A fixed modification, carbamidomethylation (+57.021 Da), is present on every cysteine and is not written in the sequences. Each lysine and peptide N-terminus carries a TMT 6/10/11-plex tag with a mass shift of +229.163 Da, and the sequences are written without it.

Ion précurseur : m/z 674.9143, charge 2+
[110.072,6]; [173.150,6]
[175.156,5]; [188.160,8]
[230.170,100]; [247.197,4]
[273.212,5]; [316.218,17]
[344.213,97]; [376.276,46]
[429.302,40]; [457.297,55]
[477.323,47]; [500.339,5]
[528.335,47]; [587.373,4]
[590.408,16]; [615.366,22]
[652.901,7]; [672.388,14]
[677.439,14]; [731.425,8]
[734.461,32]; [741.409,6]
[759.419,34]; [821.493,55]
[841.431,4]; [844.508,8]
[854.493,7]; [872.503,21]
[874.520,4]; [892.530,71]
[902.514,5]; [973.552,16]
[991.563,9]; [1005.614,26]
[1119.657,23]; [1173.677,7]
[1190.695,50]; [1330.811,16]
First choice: NIASGSITK (very high)
Mods: only the fixed ones; Elemental formula: C53[13C]8H107N13[15N]2O18; Theoretical neutral mass: 1347.8128 Da; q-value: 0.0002; Order not shown by the fragments: none
Identified fragments:
[110.072,6] ?; [173.150,6] ?
[175.156,5] ?; [188.160,8] ?
[230.170,100] whole tag; [247.197,4] ?
[273.212,5] ?; [316.218,17] a1
[344.213,97] b1; [376.276,46] y1
[429.302,40] a2; [457.297,55] b2
[477.323,47] y2; [500.339,5] a3
[528.335,47] b3; [587.373,4] a4
[590.408,16] y3; [615.366,22] b4
[652.901,7] ?; [672.388,14] b5
[677.439,14] y4; [731.425,8] a6
[734.461,32] y5; [741.409,6] b6-H2O
[759.419,34] b6; [821.493,55] y6
[841.431,4] ?; [844.508,8] a7
[854.493,7] b7-H2O; [872.503,21] b7
[874.520,4] y7-H2O; [892.530,71] y7
[902.514,5] ?; [973.552,16] b8
[991.563,9] ?; [1005.614,26] y8
[1119.657,23] ?; [1173.677,7] ?
[1190.695,50] ?; [1330.811,16] ?

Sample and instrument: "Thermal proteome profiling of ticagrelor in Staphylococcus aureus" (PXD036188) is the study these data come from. The specimen is from Staphylococcus aureus. Cells or lysate treated with ticagrelor doses, heated across a temperature range; soluble protein collected, processed by modified SP3, trypsin-digested, TMT-labelled, analysed by shotgun LC-MS/MS on a Q Exactive Orbitrap. Conditions of this sample: tmt mix: ticagrelor doses and temperatures (2D thermal proteome profiling). The digest was prepared with trypsin. Instrument | Q Exactive.